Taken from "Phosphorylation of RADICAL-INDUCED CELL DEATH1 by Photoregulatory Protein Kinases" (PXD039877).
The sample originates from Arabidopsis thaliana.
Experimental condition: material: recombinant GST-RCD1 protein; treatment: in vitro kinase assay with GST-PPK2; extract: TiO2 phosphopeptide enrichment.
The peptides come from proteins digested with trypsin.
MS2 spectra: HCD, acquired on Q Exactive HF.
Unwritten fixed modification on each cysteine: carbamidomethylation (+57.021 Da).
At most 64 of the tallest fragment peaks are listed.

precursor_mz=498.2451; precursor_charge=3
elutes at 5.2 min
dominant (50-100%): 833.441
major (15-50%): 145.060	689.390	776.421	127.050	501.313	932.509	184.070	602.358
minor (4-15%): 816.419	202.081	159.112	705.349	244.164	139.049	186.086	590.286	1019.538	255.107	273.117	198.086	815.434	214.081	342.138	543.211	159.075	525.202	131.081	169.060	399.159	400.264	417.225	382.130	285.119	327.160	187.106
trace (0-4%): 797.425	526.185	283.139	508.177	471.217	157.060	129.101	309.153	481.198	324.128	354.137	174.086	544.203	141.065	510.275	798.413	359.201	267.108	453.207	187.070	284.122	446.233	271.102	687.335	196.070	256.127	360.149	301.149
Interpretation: GSGSANSVGSSTTRPK (0.90)
Modified residues: none; Formula: C58H101N21O25; Calculated mass: 1491.7277 Da; Mass error: -9.6 ppm; Bonds covered: 12 of 15; Precursor neutral mass: 1491.713 Da
Identified fragments: 127.050 = b2-H2O, 129.101 = y1-H2O, 131.081 = int. SA-CO, 141.065 = int. SA-H2O, 145.060 = b2, 159.075 = int. SA, 159.112 = int. SV-CO, 174.086 = a3, 184.070 = b3-H2O, 186.086 = int. AN, 187.106 = int. SV, 202.081 = b3, 244.164 = y2, 255.107 = int. SAN-H2O, 271.102 = b4-H2O, 273.117 = int. SAN, 283.139 = int. NSV-H2O, 301.149 = int. NSV, 342.138 = b5-H2O, 359.201 = int. TTR, 360.149 = b5, 400.264 = y3, 417.225 = y8++, 446.233 = int. STTR, 501.313 = y4, 510.275 = y10++, 543.211 = b7-H2O, 602.358 = y5, 689.390 = y6, 776.421 = y7, 815.434 = y8-H2O, 816.419 = y8-NH3, 833.441 = y8, 932.509 = y9, 1019.538 = y10